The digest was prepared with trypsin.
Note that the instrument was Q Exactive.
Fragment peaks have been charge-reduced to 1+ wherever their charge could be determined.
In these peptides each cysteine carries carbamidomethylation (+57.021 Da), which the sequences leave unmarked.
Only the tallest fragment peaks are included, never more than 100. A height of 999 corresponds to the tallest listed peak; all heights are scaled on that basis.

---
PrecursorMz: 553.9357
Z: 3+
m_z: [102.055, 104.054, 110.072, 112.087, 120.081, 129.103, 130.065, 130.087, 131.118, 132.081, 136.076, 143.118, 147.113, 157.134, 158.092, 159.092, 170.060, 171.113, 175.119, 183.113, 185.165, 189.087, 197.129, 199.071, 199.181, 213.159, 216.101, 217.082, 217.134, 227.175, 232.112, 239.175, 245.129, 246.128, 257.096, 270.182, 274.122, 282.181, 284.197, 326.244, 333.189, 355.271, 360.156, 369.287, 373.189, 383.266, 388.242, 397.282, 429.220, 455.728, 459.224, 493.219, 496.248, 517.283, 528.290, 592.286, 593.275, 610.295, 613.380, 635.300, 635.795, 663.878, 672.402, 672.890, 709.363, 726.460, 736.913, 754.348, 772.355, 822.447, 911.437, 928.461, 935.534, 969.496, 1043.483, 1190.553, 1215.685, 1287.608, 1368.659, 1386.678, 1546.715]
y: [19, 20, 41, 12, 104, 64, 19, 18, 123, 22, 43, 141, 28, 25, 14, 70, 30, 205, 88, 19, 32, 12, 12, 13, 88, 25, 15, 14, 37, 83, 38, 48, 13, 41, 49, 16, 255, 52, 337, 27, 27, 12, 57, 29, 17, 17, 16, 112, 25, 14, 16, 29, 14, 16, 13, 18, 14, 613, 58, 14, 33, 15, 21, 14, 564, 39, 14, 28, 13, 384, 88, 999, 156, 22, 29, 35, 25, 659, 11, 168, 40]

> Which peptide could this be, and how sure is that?
LCVPFDPNAEEGRR
Conf.: 0.99

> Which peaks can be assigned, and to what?
y1 at 175.119, y3 at 388.242, y4 at 517.283, y8 at 928.461, y9 at 1043.483, y10 at 1190.553, y11 at 1287.608, y12 at 1386.678, y13 at 1546.715, b2 at 274.122, b3 at 373.189, y1-17 at 158.092, y8-17 at 911.437, y8-18^2 at 455.728, y11-18^2 at 635.300, y11-17^2 at 635.795, y12-18 at 1368.659, a2 at 246.128, internal PFD at 360.156, internal VPFD at 459.224, imm E at 102.055, imm R-17 at 112.087, imm F at 120.081

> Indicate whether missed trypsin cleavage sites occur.
Missed sites: 1, after R13.

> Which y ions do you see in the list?
y1, y3, y4, y8, y9, y10, y11, y12 and y13.

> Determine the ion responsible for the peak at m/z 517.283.
It is y4 at m/z 517.283: the last 4 residues (EGRR), charge 1+.